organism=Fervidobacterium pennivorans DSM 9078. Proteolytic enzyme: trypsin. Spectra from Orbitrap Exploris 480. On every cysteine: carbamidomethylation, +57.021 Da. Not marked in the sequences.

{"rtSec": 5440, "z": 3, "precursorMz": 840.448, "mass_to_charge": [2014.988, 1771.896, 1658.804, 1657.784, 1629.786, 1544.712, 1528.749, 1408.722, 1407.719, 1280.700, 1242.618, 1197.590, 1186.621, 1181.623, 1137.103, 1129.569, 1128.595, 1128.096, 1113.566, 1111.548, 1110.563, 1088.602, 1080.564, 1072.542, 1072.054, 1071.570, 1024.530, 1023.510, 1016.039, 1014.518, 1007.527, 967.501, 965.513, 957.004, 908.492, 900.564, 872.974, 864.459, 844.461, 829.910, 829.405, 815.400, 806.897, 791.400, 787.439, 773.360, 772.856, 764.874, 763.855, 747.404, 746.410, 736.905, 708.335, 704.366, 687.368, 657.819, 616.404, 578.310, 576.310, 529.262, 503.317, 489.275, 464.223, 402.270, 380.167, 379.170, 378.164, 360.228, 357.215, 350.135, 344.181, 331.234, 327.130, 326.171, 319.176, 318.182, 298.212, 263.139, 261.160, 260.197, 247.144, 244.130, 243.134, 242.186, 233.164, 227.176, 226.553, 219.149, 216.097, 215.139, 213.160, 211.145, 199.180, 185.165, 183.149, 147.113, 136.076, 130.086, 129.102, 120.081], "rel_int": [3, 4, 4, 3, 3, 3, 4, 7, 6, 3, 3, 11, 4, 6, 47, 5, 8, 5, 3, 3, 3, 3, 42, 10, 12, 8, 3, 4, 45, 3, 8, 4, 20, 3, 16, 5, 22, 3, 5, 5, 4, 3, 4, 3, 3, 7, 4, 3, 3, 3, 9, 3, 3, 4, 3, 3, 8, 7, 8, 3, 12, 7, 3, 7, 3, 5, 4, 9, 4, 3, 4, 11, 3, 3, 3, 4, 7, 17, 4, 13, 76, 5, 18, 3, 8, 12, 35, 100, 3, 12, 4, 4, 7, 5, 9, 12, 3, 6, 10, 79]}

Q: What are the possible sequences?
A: FVIETNAGNTVREGMGNIITAALK
ID confidence: 99%

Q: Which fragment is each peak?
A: 219.149 [a2+] | 120.081 [immonium F] | 247.144 [b2+] | 1137.103 [y22++] | 1016.039 [y20++] | 1080.564 [y21++] | 872.974 [y17++] | 965.513 [y19++] | 243.134 [int. IE] | 908.492 [y18++] | 260.197 [y2+] | 147.113 [y1+] | 503.317 [y5+] | 227.176 [int. II] | 1072.054 [y21-NH3++] | 215.139 [int. IT] | 331.234 [y3+] | 129.102 [y1-H2O+] | 360.228 [b3+] | 616.404 [y6+] | 1007.527 [y20-NH3++] | 1128.595 [y22-NH3++] | 402.270 [y4+] | 199.180 [int. II-CO] | 489.275 [b4+] | 130.086 [y1-NH3+] | 185.165 [int. VI-CO] | 244.130 [int. TAA] | 844.461 [y16++] | 829.910 [b16-H2O++] | 1128.096 [y22-H2O++] | 213.160 [int. VI] | 357.215 [int. ITAA] | 704.366 [b6+] | 1658.804 [b16-H2O+] | 1186.621 [y23++] | 344.181 [int. IET] | 787.439 [y15++] | 1088.602 [y11+] | 864.459 [y17-NH3++] | 326.171 [int. IET-H2O] | 216.097 [int. TN] | 957.004 [y19-NH3++] | 242.186 [y2-H2O+] | 815.400 [b8-NH3+]